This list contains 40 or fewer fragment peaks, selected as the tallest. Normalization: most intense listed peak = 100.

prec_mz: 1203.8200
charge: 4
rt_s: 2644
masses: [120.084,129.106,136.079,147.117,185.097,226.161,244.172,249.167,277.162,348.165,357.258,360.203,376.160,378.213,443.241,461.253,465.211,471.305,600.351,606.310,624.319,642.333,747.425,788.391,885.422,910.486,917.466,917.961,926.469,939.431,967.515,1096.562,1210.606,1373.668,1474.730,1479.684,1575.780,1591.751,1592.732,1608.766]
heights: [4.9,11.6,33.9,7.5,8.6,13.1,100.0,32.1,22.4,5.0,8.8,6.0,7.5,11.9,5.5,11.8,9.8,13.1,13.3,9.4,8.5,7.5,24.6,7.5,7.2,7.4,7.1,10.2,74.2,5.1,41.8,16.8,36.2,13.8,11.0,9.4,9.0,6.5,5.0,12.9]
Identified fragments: 1479.684 b13 | 1608.766 y26-NH3²⁺ | 642.333 b6-H2O
Interpretation: KEPTGFSLNNPMYVRSPC[+57.0215]DPDRDQRYLTTYNQGYFENIPK selected as M+1 (0.35); or KEPTGFSLNNPMYVRSPC[+57.0215]DPDRDQRYLTTYNQGYFEN[+0.9840]IPK (0.05); or KEPTGFSLNNPMYVRSPC[+57.0215]DPDRDQRYLTTYN[+0.9840]QGYFENIPK (0.05)
Precursor neutral mass: 4811.251 Da (M+1 peak)

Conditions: The biological material was derived from Homo sapiens. Digestion protease: trypsin. How were the ions fragmented? By HCD.